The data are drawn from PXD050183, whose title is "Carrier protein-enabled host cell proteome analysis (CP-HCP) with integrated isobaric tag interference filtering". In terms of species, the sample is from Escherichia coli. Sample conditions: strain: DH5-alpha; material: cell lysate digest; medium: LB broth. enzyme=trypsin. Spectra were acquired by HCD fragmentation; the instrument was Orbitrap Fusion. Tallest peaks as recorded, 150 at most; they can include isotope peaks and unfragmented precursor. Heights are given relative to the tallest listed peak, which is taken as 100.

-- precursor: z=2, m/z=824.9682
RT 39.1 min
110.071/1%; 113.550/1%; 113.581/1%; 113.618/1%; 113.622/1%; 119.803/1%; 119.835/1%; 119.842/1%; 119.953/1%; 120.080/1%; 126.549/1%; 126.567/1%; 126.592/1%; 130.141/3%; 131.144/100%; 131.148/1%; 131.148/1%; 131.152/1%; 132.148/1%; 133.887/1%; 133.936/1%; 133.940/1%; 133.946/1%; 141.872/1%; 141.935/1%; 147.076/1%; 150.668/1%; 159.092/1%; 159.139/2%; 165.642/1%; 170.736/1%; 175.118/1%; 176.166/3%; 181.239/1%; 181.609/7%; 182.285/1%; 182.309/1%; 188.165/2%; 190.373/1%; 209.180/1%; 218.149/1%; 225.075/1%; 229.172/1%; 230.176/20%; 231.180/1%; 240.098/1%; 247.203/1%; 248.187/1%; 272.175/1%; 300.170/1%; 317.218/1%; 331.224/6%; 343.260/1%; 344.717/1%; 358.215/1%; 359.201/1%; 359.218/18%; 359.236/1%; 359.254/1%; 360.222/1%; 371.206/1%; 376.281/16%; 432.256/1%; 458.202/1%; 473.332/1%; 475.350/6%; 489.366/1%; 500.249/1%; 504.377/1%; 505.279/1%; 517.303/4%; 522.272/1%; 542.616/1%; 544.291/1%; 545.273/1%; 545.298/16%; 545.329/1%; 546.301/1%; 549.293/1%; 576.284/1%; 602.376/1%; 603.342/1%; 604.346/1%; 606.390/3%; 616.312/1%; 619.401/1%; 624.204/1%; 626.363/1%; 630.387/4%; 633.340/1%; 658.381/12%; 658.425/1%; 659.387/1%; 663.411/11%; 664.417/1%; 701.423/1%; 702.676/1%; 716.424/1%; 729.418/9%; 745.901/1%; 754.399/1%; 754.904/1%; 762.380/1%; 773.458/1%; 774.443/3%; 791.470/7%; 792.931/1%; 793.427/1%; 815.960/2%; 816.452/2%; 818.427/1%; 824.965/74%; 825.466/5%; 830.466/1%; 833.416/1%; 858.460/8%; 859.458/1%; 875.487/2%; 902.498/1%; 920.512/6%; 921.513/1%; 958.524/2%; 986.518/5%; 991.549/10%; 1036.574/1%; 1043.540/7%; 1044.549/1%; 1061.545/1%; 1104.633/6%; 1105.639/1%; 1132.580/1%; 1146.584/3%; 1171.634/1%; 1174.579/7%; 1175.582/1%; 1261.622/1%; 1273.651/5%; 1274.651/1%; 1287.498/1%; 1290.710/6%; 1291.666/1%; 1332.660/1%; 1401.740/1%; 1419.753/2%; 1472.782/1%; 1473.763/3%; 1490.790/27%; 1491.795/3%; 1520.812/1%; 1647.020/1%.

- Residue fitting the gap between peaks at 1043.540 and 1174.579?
  That is a gap of 131.039, so it matches methionine (M) (residue mass 131.040).

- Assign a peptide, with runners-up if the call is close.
  [TMT6plex]-EWLAEQGMVK[TMT6plex] (near certain)

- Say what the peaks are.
  * 130.141 = reporter
* 131.144 = reporter
* 131.148 = reporter
* 131.148 = reporter
* 131.152 = reporter
* 159.092 = immonium W
* 272.175 = WL-CO internal
* 300.170 = WL internal
* 331.224 = a(1)
* 359.218 = b(1)
* 359.254 = y(1)-NH3
* 360.222 = b(1) iso1
* 376.281 = y(1)
* 475.350 = y(2)
* 517.303 = a(2)
* 545.298 = b(2)
* 546.301 = b(2) iso1
* 606.390 = y(3)
* 630.387 = a(3)
* 658.381 = b(3)
* 659.387 = b(3) iso1
* 663.411 = y(4)
* 664.417 = y(4) iso1
* 701.423 = a(4)
* 729.418 = b(4)
* 774.443 = y(5)-NH3
* 791.470 = y(5)
* 815.960 = precursor-H2O++
* 824.965 = precursor++
* 825.466 = precursor++ iso1
* 830.466 = a(5)
* 858.460 = b(5)
* 859.458 = b(5) iso1
* 902.498 = y(6)-H2O
* 920.512 = y(6)
* 921.513 = y(6) iso1
* 958.524 = a(6)
* 986.518 = b(6)
* 991.549 = y(7)
* 1043.540 = b(7)
* 1044.549 = b(7) iso1
* 1104.633 = y(8)
* 1105.639 = y(8) iso1
* 1146.584 = a(8)
* 1174.579 = b(8)
* 1175.582 = b(8) iso1
* 1273.651 = b(9)
* 1274.651 = b(9) iso1
* 1290.710 = y(9)

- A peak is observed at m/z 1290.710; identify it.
  The peak at m/z 1290.710 is the ion y(9), which here means the last 9 residues (WLAEQGMVK), charge 1+.

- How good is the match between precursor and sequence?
  theoretical_mz=824.9603; error=+9.6 ppm.

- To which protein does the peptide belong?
  Glucose-1-phosphatase (agp, P19926), residues 88 to 97.

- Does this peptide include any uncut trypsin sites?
  No site was missed.